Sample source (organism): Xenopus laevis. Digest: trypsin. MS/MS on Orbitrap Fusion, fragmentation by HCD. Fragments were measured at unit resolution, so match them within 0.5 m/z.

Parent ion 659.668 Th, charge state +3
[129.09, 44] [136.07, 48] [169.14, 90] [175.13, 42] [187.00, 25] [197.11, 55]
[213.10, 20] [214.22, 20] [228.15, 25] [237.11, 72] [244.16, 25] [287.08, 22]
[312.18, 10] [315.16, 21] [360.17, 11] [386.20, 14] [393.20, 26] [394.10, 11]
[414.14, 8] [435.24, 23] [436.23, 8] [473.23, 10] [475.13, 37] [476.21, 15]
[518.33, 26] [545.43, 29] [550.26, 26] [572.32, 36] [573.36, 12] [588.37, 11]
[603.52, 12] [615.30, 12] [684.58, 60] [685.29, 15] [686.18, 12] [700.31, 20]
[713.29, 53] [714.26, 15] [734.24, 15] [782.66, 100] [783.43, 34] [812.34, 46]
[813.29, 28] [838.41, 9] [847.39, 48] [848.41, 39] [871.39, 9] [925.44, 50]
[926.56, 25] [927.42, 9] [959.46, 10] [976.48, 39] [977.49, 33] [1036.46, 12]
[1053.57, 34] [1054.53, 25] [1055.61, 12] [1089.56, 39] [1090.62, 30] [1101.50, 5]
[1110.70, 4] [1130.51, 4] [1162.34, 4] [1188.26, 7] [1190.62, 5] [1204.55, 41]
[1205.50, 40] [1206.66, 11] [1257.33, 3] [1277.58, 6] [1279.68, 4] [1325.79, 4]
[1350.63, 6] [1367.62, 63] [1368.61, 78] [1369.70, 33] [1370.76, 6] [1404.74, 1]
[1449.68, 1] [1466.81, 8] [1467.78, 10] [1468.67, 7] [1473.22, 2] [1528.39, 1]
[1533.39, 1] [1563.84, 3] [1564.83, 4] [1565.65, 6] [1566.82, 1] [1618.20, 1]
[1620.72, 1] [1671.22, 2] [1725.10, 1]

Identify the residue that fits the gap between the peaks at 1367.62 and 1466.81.
They sit 99.19 apart, and that matches valine (V) (residue mass 99.07).

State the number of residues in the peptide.
17 residues in total.

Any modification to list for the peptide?
No, none to report.

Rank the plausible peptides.
GAVGEPVYDLEFQHFLR (99%)

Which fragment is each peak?
175.13 → y1
435.24 → y3
572.32 → y4
700.31 → y5
847.39 → y6
976.48 → y7
1089.56 → y8
545.43 → y8^2
1204.55 → y9
1367.62 → y10
684.58 → y10^2
1466.81 → y11
734.24 → y11^2
1563.84 → y12
782.66 → y12^2
925.44 → y15^2
129.09 → b2
228.15 → b3
414.14 → b5
1130.51 → b11
1277.58 → b12
959.46 → y7-17
1350.63 → y10-17
386.20 → a5
838.41 → y13-17^2 or y13-18^2
136.07 → immonium Y
436.23 → y3+i
573.36 → y4+i
1090.62 → y8+i

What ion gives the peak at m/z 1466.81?
Identity of m/z 1466.81: y11 - the last 11 residues (VYDLEFQHFLR), charge 1+.